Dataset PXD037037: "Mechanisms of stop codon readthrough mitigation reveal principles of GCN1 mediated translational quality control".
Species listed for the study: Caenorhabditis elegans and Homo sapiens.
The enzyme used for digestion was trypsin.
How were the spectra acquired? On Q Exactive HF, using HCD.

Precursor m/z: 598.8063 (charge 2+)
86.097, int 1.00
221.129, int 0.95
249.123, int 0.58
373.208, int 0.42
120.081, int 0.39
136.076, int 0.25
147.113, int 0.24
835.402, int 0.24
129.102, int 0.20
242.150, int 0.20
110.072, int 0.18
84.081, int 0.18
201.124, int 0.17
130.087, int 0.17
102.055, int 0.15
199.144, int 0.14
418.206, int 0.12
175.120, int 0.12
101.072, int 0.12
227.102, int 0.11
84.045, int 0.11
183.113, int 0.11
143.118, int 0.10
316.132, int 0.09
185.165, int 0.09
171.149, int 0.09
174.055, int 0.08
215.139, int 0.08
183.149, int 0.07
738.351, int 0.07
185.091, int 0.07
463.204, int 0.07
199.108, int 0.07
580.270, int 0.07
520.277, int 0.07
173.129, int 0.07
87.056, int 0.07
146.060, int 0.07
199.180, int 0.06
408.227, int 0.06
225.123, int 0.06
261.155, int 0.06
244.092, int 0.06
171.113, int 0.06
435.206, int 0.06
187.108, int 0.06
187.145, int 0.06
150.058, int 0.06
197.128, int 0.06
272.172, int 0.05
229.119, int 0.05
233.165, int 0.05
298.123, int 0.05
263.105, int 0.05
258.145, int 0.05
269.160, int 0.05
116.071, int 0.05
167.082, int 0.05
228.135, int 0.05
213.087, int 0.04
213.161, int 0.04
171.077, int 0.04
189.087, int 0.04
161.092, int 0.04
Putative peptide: TFLPSMFPEK
Probability correct: 99%
Not ruled out: none found
Modifications: none
Matched intensity: 62%
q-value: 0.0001
Protein: Neuroglian (sax-7, Q53U87)
Location: 85-94
Order taken from the database: T1-F2, S5-M6, P8-E9
Peak labels:
Imm-E-18 84.045
Imm-K-17 84.081
Imm-L/I 86.097
Imm-E 102.055
Imm-F 120.081
y1-18 129.102
y1-17 130.087
y1 147.113
int PS-18 167.082
int PS 185.091
int PE-28 199.108
a2 221.129
int PE 227.102
b2 249.123
y2-18 258.145
int PSM-18 298.123
int PSM 316.132
y3 373.208
y7^2 418.206
int PSMF 463.204
y4 520.277
y6 738.351
y7 835.402